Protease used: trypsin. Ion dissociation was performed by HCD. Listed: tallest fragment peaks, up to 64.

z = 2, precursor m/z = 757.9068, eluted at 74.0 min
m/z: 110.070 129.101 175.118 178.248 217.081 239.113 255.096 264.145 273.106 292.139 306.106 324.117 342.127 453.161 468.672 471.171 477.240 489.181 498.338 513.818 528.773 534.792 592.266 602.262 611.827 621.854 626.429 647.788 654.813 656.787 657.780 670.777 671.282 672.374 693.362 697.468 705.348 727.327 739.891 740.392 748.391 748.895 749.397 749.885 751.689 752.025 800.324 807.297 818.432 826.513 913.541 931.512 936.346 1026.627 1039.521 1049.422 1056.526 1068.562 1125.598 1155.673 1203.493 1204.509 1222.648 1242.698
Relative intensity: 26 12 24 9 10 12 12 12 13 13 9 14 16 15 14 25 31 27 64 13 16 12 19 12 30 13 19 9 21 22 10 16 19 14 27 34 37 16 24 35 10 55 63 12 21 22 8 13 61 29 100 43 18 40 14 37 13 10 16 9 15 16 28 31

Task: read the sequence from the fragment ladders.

A neutral mass of 1513.799 Da follows from the precursor at m/z 757.9068 with charge 2+.

From a start of water plus a proton (19.018), the y ions read from the C-terminal end:
y1 175.118: +156.100 = R
y? 498.338: +323.220 = a stretch of undetermined residues
y? 626.429: +128.091 = K
y? 697.468: +71.039 = A
y? 826.513: +129.045 = E
y? 913.541: +87.028 = S
y? 1026.627: +113.086 = L/I
y? 1155.673: +129.046 = E
y? 1242.698: +87.025 = S
Taking the last y ion from MH+ leaves 272.11 = a stretch of undetermined residues

b ions, from the N-terminus, starting at a proton (1.007):
b? 273.106: +272.099 = a stretch of undetermined residues
b? 489.181: +216.075 = a gap that could be C + L/I, or D + T, or E + S
b? 602.262: +113.081 = L/I

From these steps alone: {272.099}SELSEAK{323.220}R. Each L may be isoleucine.

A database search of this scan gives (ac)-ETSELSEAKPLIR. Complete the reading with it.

Gap 272.099 -> (ac)-ET (272.101)
Gap 323.220 -> PLI (323.221)
Whole peptide: calculated 1513.799 Da, measured 1513.799.

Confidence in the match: 85%
Assigned peaks:
175.118	y1+ +R
498.338	y4+ +PLI
626.429	y5+ +K
697.468	y6+ +A
826.513	y7+ +E
913.541	y8+ +S
1026.627	y9+ +L
513.818	y9++
1155.673	y10+ +E
1242.698	y11+ +S
621.854	y11++
672.374	y12++ +T
273.106	b2+ +(ac)-ET
489.181	b4+ +SE
602.262	b5+ +L
255.096	b2-H2O+
342.127	b3-H2O+
471.171	b4-H2O+
671.282	b6-H2O+
800.324	b7-H2O+
748.895	p-H2O++
749.397	p-NH3++
217.081	SE internal